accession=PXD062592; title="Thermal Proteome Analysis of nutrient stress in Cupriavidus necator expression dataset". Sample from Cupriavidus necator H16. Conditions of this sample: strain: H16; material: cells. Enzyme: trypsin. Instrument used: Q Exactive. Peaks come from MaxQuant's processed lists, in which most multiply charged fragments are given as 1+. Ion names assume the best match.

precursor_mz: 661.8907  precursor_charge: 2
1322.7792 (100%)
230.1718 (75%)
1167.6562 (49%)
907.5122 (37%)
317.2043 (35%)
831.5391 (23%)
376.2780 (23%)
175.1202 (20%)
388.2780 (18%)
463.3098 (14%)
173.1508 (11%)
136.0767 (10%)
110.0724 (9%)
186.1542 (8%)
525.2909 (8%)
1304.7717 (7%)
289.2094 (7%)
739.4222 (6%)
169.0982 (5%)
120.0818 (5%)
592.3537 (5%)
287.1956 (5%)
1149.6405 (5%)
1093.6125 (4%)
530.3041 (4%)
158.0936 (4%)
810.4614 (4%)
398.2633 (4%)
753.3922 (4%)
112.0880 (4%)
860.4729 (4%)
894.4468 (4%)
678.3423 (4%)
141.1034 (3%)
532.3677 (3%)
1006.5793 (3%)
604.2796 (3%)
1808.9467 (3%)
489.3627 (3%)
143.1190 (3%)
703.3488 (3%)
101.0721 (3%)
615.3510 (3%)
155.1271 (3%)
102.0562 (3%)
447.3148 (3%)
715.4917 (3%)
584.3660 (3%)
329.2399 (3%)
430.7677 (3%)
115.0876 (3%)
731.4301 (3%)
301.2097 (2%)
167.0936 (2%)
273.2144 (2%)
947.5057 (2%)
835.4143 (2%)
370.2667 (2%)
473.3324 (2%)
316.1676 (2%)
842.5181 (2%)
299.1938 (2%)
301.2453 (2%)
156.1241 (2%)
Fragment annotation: [(376.2780, "y1 +K[TMT6plex]"), (463.3098, "y2 +S"), (592.3537, "y3 +E"), (739.4222, "y4 +F"), (810.4614, "y5 +A"), (907.5122, "y6 +P"), (1006.5793, "y7 +V"), (317.2043, "b1 +[TMT6plex]-S"), (584.3660, "b4 +VPA"), (731.4301, "b5 +F"), (860.4729, "b6 +E"), (947.5057, "b7 +S"), (398.2633, "b2-H2O"), (289.2094, "a1"), (388.2780, "a2"), (1322.7792, "prec"), (316.1676, "internal PAF"), (102.0562, "imm E"), (120.0818, "imm F"), (230.1718, "intact tag")]
Proposed peptide: [TMT6plex]-SVPAFESK[TMT6plex]
Certainty: 0.99
Modifications: a TMT 6/10/11-plex tag on the N-terminus and a TMT 6/10/11-plex tag on K8; Formula: C55[13C]8H101N11[15N]2O17; Theoretical neutral mass: 1321.7647 Da; Matched intensity: 58%; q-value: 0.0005; From protein: D-glycero-beta-D-manno-heptose 1-phosphate adenylyltransferase (hldC, Q0KFD1); Protein positions: 2-9; Taxon: Cupriavidus necator; Neutral mass: 1321.767 Da; Stretches of unproven order: none